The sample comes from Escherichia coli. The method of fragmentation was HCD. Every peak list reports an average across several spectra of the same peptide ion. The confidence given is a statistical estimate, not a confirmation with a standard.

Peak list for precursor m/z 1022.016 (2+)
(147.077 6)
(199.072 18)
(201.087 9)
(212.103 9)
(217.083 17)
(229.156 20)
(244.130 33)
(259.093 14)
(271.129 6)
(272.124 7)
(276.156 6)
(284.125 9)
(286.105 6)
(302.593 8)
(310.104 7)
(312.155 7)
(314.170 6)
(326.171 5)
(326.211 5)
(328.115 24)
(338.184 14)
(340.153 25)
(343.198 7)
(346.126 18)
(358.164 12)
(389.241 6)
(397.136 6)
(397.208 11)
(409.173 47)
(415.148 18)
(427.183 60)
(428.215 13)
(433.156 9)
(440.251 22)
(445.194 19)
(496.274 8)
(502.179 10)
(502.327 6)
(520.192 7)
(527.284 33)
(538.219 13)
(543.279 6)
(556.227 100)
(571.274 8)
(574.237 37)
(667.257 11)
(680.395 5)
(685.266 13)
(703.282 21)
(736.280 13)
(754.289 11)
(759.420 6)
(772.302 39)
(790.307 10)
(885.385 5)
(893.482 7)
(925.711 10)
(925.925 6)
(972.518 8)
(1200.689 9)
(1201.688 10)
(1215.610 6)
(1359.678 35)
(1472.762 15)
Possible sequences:
  AEAEGLLGSNENVDAALLEK (90%)
Modified residues: none | Molecular formula: C86H143N23O34 | Calculated mass: 2042.0168 Da | Order not fixed by the main ion series: A1-E2, E4-L6, G8-V13, D14-A16, E19-K20
Peak assignments:
(147.077 6) ?
(199.072 18) ?
(201.087 9) b2
(212.103 9) ?
(217.083 17) ?
(229.156 20) ?
(244.130 33) a3
(259.093 14) ?
(271.129 6) ?
(272.124 7) b3
(276.156 6) y2
(284.125 9) ?
(286.105 6) ?
(302.593 8) ?
(310.104 7) ?
(312.155 7) ?
(314.170 6) ?
(326.171 5) ?
(326.211 5) ?
(328.115 24) ?
(338.184 14) ?
(340.153 25) ?
(343.198 7) ?
(346.126 18) ?
(358.164 12) ?
(389.241 6) y3
(397.136 6) ?
(397.208 11) ?
(409.173 47) ?
(415.148 18) ?
(427.183 60) ?
(428.215 13) ?
(433.156 9) ?
(440.251 22) ?
(445.194 19) ?
(496.274 8) ?
(502.179 10) ?
(502.327 6) y4
(520.192 7) ?
(527.284 33) ?
(538.219 13) ?
(543.279 6) a6
(556.227 100) ?
(571.274 8) b6
(574.237 37) ?
(667.257 11) ?
(680.395 5) ?
(685.266 13) ?
(703.282 21) ?
(736.280 13) ?
(754.289 11) ?
(759.420 6) y7
(772.302 39) ?
(790.307 10) ?
(885.385 5) ?
(893.482 7) ?
(925.711 10) ?
(925.925 6) ?
(972.518 8) ?
(1200.689 9) ?
(1201.688 10) ?
(1215.610 6) ?
(1359.678 35) y13
(1472.762 15) y14